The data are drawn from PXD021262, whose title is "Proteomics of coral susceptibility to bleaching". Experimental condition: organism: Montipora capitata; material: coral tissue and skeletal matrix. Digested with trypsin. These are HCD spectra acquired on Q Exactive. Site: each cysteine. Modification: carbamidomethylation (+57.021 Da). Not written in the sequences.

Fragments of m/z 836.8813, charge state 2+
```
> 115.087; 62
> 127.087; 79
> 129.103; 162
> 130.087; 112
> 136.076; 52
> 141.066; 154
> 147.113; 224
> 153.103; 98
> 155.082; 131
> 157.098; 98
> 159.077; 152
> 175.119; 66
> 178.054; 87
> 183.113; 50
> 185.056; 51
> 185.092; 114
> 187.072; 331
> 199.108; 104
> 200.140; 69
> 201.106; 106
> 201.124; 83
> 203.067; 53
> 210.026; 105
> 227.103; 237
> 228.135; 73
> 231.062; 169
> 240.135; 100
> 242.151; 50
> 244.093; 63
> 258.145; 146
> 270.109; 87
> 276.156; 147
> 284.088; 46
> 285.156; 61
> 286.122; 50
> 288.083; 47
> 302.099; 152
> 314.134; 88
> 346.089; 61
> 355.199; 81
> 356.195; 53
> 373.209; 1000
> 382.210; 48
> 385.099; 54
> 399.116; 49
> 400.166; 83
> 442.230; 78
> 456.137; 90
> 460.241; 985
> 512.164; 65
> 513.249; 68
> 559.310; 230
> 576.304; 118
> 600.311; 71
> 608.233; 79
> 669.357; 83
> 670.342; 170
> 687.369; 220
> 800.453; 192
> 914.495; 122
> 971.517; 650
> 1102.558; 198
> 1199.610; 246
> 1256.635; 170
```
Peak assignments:
147.113: y1
276.156: y2
460.241: y4
559.310: y5
687.369: y6
800.453: y7
914.495: y8
971.517: y9
1102.558: y10
1199.610: y11
600.311: y11++
1256.635: y12
187.072: b2
302.099: b3
129.103: y1-H2O
130.087: y1-NH3
258.145: y2-H2O
442.230: y4-H2O
669.357: y6-H2O
670.342: y6-NH3
284.088: b3-H2O
399.116: b4-H2O
456.137: b5-H2O
159.077: a2
127.087: internal GP-CO
155.082: internal GP
157.098: internal AP[+15.9949]-CO
185.092: internal AP[+15.9949]
200.140: internal NI-CO
203.067: internal DD-CO
228.135: internal NI
231.062: internal DD
242.151: internal IQ
270.109: internal DGP
285.156: internal GNI
286.122: internal GPM
288.083: internal DDG
314.134: internal AP[+15.9949]E
346.089: internal DDD
356.195: internal NIQ
400.166: internal PMGN
513.249: internal PMGNI
Top candidate: ADDDGPMGNIQVAP[+15.9949]EK (prob. 0.99)
Elemental formula: C68H109N19O28S | Mass error: +4.2 ppm | Explained intensity: 69% | Cleavages seen: 13 of 15 | Measured neutral mass: 1671.748 Da | Termini: one end was not made by the enzyme | Order taken from the database: A1-D2, A13-P14